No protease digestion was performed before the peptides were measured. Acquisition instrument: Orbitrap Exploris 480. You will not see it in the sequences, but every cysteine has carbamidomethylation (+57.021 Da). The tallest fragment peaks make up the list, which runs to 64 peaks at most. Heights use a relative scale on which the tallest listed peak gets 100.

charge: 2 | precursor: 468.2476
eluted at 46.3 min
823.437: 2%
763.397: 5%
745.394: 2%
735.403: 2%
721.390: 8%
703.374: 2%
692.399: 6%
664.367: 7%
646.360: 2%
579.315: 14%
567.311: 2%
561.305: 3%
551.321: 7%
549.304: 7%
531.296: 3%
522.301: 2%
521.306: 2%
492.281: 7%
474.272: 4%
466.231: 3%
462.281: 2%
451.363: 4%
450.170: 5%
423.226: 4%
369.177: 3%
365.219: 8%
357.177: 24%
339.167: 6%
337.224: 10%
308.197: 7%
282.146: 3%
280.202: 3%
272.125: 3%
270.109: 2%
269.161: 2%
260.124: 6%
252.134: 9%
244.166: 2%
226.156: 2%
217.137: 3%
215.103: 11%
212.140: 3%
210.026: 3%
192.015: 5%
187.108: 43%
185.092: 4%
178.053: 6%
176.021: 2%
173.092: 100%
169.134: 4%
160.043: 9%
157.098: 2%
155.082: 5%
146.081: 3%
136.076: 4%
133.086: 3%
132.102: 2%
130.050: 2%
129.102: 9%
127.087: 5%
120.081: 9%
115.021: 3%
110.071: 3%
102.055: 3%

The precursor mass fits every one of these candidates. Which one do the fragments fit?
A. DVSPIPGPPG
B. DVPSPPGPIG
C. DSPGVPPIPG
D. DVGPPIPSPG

D, which is DVGPPIPSPG. Ion types: b and y; matched: 4 for A, 2 for B, 2 for C and 12 for D.

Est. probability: 0.99
Fragment annotation: 173.09 [y2], 187.11 [a2], 357.18 [y4], 579.32 [b6], 215.10 [b2], 252.13 [internal GPP], 129.10 [internal VG-28], 365.22 [internal GPPI], 721.39 [y8], 664.37 [y7], 549.30 [y6-18], 308.20 [internal PPI], 492.28 [internal PPIPS], 551.32 [a6], 260.12 [y3], 339.17 [y4-18], 155.08 [y2-18], 763.40 [b8], 185.09 [internal PS], 466.23 [b5], 369.18 [b4], 561.31 [b6-18], 282.15 [internal PSP], 272.13 [b3], 745.39 [b8-18], 703.37 [y8-18], 735.40 [a8], 567.31 [y6], 157.10 [internal VG], 646.36 [y7-18]